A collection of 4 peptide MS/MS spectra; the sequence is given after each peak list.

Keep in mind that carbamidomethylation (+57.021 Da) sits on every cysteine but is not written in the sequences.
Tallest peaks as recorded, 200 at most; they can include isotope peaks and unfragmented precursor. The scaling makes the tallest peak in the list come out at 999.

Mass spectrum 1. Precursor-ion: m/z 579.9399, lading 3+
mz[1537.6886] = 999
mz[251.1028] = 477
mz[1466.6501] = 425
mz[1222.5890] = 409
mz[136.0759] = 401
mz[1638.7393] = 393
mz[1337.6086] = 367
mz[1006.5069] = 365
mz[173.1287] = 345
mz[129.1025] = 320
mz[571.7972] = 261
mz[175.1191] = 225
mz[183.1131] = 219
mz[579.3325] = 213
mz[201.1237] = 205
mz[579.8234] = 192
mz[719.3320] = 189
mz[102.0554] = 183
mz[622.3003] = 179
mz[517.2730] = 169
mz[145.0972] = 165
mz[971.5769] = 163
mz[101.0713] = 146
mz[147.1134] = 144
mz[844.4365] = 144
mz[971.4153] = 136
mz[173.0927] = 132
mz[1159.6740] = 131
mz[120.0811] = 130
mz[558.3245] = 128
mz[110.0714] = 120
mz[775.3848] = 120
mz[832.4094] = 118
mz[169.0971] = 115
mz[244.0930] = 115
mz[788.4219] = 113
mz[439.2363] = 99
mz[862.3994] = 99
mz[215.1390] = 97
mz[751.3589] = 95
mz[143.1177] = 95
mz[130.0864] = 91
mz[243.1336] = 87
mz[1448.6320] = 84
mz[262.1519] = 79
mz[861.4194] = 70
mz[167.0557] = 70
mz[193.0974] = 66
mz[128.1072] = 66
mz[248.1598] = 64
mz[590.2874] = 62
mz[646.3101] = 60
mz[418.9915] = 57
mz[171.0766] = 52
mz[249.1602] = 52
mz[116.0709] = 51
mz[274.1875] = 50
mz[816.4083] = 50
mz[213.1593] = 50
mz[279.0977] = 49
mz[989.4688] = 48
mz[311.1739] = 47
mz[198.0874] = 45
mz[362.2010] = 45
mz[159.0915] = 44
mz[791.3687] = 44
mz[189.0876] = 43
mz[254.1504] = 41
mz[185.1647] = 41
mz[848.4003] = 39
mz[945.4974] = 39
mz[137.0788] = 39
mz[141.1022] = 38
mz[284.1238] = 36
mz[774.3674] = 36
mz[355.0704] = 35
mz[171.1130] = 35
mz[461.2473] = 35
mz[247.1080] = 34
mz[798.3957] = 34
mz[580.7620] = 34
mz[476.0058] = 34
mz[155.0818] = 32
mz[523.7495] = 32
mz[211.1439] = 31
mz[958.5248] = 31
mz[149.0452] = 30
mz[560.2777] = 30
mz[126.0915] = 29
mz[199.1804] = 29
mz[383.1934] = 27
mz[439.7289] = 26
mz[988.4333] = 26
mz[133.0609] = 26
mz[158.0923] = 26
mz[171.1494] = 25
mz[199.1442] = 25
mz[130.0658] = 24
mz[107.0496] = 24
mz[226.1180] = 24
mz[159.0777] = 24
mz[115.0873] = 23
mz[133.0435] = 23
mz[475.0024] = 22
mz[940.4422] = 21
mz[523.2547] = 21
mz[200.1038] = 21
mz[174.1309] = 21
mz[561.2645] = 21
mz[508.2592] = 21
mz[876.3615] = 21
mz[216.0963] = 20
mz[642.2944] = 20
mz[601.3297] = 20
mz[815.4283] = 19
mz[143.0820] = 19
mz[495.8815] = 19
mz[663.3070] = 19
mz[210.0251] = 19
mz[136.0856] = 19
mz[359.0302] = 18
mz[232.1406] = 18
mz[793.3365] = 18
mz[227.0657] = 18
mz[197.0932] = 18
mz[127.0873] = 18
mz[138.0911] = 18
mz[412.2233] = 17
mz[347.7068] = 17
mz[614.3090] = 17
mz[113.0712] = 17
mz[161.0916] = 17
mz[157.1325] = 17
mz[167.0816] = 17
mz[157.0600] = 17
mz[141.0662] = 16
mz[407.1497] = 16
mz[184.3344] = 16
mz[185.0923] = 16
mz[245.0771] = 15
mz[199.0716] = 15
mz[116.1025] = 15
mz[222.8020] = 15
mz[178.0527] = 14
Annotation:
ion	m/z
y1 +R	175.1191
y2 +G	232.1406
y5 +PTS	517.2730
y8^2 +GFR	439.2363
y9 +E	1006.5069
y11 +TD	1222.5890
y12 +D	1337.6086
y13 +E	1466.6501
y14 +A	1537.6886
y15 +T	1638.7393
b2 +VT	201.1237
y1-NH3	158.0923
y13-H2O	1448.6320
b2-H2O	183.1131
b3-H2O	254.1504
b4-H2O	383.1934
a2	173.1287
internal TA-CO	145.0972
internal TA-H2O	155.0818
internal TS-CO	161.0916
internal TS-H2O	171.0766
internal TA	173.0927
internal TS	189.0876
internal ED-H2O	227.0657
internal ED	245.0771
imm E	102.0554
imm F	120.0811
a2+i	174.1309
Top hit: VTAEDTDEGFRPTSGR (confidence 0.99)

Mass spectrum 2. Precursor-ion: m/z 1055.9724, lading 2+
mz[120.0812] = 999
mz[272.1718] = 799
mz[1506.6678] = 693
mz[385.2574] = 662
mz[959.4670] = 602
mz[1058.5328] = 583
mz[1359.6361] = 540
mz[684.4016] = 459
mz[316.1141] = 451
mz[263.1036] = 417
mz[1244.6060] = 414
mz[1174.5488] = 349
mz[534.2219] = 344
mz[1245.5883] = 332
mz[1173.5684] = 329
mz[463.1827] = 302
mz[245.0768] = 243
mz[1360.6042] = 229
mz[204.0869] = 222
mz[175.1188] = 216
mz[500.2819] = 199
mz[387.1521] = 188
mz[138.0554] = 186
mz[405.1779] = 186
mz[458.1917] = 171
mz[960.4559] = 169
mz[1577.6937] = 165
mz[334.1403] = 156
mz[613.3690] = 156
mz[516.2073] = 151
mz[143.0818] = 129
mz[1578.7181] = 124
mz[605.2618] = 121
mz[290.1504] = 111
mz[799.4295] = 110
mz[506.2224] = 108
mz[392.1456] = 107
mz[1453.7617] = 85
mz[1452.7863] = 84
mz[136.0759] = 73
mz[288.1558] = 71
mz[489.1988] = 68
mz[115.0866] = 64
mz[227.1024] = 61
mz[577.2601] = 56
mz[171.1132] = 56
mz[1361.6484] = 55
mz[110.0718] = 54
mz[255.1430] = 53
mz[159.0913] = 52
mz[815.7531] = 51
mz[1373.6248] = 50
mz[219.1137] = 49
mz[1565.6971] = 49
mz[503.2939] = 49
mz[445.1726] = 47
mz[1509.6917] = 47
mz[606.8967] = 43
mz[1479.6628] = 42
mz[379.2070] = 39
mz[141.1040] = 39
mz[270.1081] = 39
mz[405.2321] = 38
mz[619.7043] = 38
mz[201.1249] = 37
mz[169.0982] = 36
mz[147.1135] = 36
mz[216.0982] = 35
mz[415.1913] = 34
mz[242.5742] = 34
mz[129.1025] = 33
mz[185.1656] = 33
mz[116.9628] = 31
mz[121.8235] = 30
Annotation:
ion	m/z
y1 +R	175.1188
y2 +P	272.1718
y3 +L	385.2574
y4 +D	500.2819
y5 +L	613.3690
y6 +A	684.4016
y7 +D	799.4295
y8 +C	959.4670
y9 +V	1058.5328
y10 +D	1173.5684
y11 +A	1244.6060
y12 +D	1359.6361
y13 +F	1506.6678
b2 +AA	143.0818
b3 +F	290.1504
b4 +D	405.1779
b5 +E	534.2219
b6 +A	605.2618
y2-NH3	255.1430
b5-H2O	516.2073
a2	115.0866
a5	506.2224
a6	577.2601
internal AF	219.1137
internal DE	245.0768
internal FD	263.1036
internal DEA	316.1141
internal AFD	334.1403
internal FDE	392.1456
internal AFDE	463.1827
imm F	120.0812
Top hit: AAFDEAFDADVCDALDLPR (confidence 0.99)

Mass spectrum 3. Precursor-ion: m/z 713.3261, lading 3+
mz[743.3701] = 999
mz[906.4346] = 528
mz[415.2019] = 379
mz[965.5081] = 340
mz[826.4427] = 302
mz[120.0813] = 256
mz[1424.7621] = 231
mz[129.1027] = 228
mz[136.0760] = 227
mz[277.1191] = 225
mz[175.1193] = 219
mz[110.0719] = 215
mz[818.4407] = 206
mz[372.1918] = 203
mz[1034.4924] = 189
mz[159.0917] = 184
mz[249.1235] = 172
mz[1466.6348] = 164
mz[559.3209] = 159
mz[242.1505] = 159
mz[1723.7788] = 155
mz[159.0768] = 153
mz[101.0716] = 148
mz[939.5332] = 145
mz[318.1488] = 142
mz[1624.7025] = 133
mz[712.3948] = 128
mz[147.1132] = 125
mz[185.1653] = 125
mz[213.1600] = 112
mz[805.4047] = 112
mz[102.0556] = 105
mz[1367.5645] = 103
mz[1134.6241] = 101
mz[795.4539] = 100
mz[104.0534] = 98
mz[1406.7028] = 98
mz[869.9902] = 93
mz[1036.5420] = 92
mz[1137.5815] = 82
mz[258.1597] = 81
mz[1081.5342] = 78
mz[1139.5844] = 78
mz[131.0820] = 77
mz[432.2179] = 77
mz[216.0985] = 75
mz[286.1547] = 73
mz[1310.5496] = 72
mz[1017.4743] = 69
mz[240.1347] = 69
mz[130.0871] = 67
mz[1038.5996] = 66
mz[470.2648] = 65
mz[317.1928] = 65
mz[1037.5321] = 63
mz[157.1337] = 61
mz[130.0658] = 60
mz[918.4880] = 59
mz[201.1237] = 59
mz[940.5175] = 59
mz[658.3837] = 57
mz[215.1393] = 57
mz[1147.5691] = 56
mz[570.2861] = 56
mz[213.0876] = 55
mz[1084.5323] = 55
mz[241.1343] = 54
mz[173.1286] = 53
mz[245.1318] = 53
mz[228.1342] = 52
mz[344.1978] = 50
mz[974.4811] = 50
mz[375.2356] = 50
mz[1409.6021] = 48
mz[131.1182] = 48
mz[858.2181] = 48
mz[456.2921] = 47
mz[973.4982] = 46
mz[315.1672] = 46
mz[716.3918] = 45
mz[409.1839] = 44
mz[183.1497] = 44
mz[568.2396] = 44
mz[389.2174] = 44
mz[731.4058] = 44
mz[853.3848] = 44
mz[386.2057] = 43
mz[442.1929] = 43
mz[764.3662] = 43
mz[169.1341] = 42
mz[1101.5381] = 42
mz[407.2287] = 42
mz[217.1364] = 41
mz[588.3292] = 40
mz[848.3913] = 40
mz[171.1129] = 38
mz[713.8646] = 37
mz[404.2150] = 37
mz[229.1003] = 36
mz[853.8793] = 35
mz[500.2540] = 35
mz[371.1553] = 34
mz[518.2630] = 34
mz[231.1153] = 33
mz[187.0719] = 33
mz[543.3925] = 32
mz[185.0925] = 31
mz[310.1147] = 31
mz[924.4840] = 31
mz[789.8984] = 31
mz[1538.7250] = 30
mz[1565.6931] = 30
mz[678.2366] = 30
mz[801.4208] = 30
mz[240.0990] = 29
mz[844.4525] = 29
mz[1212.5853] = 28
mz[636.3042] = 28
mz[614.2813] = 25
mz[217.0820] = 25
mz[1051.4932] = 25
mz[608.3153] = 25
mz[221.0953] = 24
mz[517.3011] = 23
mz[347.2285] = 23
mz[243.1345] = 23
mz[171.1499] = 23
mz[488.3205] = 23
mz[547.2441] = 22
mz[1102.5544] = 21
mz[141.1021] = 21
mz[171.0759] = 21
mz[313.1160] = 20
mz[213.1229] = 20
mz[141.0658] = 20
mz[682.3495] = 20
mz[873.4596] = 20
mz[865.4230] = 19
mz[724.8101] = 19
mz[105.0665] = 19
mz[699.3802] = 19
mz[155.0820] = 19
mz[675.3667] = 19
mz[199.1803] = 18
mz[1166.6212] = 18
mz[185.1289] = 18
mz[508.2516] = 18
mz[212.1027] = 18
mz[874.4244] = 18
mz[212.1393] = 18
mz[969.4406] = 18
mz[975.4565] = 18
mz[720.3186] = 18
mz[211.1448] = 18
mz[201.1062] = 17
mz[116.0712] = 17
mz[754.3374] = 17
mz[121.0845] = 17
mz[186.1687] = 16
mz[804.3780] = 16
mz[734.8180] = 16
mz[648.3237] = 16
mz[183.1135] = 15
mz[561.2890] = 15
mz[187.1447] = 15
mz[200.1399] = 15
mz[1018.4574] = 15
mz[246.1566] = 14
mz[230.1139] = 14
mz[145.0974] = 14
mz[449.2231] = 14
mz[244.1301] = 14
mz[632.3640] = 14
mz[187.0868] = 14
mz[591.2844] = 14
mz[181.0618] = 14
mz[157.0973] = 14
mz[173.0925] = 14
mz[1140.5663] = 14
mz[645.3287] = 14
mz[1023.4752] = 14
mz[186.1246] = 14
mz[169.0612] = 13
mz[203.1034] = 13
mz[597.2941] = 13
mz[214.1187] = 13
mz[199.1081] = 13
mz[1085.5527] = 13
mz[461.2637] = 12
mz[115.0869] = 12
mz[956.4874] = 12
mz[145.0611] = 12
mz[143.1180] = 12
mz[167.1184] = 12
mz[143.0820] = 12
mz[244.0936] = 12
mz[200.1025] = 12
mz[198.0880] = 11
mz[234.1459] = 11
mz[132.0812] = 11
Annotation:
ion	m/z
y2 +MA	221.0953
y3 +P	318.1488
y4 +P	415.2019
b2 +AS	159.0768
b4 +VG	315.1672
b7 +PDS	614.2813
b16	1624.7025
b17 +V	1723.7788
y14-NH3^2	754.3374
b2-H2O	141.0658
b3-H2O	240.1347
b17-H2O^2	853.3848
a2	131.0820
imm Q	101.0716
imm M	104.0534
imm H	110.0719
b17-H2O^2+i	853.8793
Top hit: ASVGPDSSQMQQVGHDVPPMA (confidence 0.90)

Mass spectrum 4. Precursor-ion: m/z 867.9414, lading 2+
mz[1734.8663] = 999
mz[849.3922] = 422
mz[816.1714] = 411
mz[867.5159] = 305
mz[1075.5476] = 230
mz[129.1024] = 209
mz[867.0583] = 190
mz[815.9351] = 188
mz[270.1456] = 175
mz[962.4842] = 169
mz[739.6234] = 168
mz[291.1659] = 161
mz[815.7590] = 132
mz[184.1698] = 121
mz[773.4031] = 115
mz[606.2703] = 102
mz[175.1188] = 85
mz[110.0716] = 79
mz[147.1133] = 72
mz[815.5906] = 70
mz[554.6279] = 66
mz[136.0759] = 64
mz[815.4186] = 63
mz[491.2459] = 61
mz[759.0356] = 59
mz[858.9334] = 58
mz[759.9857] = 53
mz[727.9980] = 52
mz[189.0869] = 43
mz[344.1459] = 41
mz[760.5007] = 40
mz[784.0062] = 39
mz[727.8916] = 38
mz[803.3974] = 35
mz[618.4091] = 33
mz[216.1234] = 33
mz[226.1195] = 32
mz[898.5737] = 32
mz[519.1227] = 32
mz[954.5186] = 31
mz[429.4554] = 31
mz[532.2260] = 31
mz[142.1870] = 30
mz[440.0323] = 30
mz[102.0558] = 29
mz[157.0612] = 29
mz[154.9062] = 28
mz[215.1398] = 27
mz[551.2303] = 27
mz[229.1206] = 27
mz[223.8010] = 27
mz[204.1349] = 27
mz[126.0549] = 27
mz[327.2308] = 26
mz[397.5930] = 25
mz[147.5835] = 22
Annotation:
ion	m/z
y1 +K	147.1133
y2 +G	204.1349
y3 +S	291.1659
y5 +AE	491.2459
y6 +D	606.2703
y9 +GSV	849.3922
y10 +L	962.4842
y11 +L	1075.5476
b2 +ST	189.0869
b5 +VED	532.2260
b7 +KL	773.4031
y1-H2O	129.1024
y16-H2O^2	815.4186
b3-H2O	270.1456
parent-H2O^2	858.9334
parent	1734.8663
internal VED	344.1459
imm E	102.0558
Top hit: STVEDKLLGSVDAESGK (confidence 0.99)

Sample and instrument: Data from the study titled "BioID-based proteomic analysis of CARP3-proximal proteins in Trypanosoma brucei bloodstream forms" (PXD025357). Sample organism: Trypanosoma brucei. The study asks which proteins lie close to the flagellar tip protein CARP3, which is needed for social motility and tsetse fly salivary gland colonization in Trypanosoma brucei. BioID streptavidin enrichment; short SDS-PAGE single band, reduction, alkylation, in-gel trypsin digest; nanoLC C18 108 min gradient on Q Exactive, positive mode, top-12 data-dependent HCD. The digestion used trypsin. Mass spectrometer used: Q Exactive. Charge deconvolution was applied to those fragments whose charge was readable.